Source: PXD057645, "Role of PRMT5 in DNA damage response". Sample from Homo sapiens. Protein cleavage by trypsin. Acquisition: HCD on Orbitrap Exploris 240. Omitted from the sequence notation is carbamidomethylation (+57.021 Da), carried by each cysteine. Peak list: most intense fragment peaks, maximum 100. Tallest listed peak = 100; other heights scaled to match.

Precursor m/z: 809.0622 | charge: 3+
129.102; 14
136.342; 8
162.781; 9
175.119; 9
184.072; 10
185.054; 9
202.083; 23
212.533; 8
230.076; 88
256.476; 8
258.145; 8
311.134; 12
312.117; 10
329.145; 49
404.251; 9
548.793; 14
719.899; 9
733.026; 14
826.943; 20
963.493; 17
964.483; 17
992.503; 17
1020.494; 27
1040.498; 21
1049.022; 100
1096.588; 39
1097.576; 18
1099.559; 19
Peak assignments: y1-H2O (129.102), a2 (202.083), b2 (230.076), y2-H2O (258.145), b3-H2O (311.134), b3-NH3 (312.117), b3 (329.145), y3 (404.251), y10^2 (548.793), y15^2 (826.943), y18^2 (963.493), y20^2 (1020.494), y21-NH3^2 (1040.498), y21^2 (1049.022), y10 (1096.588)
Best match: NDVGGGGSESQELVPRPGGNNKEK - good
Calculated monoisotopic mass: 2424.1629 Da
Precursor error: +0.8 ppm
Matched intensity: 74%
Protein match: Smad nuclear-interacting protein 1 (SNIP1, Q8TAD8)
Position in protein: 193-216
Neutral mass: 2424.165 Da
Order taken from the database: N1-D2, G7-E9, S10-V14, P15-N21, K22-K24